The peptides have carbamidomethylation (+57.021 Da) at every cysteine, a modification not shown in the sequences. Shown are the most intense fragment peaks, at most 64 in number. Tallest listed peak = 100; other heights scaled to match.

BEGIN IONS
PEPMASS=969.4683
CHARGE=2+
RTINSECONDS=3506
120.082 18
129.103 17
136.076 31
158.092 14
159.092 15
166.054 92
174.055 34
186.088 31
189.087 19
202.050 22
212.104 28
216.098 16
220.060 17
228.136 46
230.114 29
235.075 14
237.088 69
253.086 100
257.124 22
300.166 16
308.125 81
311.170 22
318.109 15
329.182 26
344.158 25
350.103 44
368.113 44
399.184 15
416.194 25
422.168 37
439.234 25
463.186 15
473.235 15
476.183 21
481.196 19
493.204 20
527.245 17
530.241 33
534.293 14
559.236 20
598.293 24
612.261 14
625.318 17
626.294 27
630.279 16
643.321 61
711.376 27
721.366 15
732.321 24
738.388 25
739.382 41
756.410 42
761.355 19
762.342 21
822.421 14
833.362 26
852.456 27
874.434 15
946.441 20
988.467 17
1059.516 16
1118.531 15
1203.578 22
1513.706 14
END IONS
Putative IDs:
* YAPTEAQLNAVDALIDSM(+15.99), probability 90%
Mods: oxidation on M18
Calculated mass: 1936.9088 Da
Error: +6.8 ppm
Intensity explained: 28%
Cleavages seen: 8 of 17
Protein: X-ray repair cross-complementing protein 5 (XRCC5, P13010)
Protein's organism: Homo sapiens
Termini: one end was not made by the enzyme
Annotated peaks: immonium Y 136.08, y(1) 166.05, y(2)-64 189.09, y(2)-18 235.08, y(2) 253.09, y(3)-18 350.10, y(3) 368.11, y(4)-18 463.19, y(4) 481.20, internal PTEAQ 527.25, b(7) 761.36, y(7)-18 762.34, b(8) 874.43, b(9) 988.47, b(10) 1059.52

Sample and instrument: The biological material was derived from Homo sapiens. The digesting enzyme was trypsin. Spectra from LTQ Orbitrap, fragmentation method HCD.